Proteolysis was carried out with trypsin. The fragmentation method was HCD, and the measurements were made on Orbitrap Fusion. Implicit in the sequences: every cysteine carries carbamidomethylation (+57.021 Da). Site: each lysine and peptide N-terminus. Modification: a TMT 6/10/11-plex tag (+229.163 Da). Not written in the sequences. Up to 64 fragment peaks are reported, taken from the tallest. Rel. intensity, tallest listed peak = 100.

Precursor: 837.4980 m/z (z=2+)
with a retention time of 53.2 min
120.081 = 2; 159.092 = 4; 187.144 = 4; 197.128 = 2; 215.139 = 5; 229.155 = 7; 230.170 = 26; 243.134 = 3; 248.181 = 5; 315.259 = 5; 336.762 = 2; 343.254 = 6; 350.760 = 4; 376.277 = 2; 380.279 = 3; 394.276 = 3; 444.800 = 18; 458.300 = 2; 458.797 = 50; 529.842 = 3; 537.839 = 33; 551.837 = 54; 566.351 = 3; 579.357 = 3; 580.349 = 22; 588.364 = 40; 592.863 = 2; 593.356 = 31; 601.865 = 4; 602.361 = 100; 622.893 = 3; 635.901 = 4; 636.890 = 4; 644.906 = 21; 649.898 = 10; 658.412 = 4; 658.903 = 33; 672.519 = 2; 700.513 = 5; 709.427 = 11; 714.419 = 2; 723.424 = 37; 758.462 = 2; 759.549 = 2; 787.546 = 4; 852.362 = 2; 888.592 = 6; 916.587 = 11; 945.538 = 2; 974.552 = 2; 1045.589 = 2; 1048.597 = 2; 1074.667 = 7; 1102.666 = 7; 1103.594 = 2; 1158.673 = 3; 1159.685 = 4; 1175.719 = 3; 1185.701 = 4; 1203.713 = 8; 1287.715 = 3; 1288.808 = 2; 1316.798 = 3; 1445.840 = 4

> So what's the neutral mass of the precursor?
Result 1672.981 Da; calc: (m/z − 1.00728) × 2.

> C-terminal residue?
Proline (P).

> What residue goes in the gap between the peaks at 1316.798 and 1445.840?
The gap equals 129.042 and corresponds to glutamate (E), which has a residue mass of 129.043.

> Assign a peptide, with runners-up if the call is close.
IKSEWTLELP 0.99

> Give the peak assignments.
159.092 Imm-W | 187.144 internal TL-CO | 197.128 internal TL-H2O | 215.139 internal TL | 229.155 y2 | 230.170 cleaved tag | 243.134 internal LE | 315.259 a1 | 343.254 b1 | 551.837 b5++ | 593.356 b6-H2O++ | 602.361 b6++ | 649.898 b7-H2O++ | 658.903 b7++ | 672.519 a2 | 700.513 b2 | 714.419 b8-H2O++ | 723.424 b8++ | 759.549 a3 | 787.546 b3 | 888.592 a4 | 916.587 b4 | 1074.667 a5 | 1102.666 b5 | 1175.719 a6 | 1185.701 b6-H2O | 1203.713 b6 | 1288.808 a7 | 1316.798 b7 | 1445.840 b8

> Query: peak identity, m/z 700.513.
What appears at m/z 700.513 is b2, namely the first 2 residues (IK), charge 1+.

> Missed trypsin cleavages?
1, C-terminal to K2.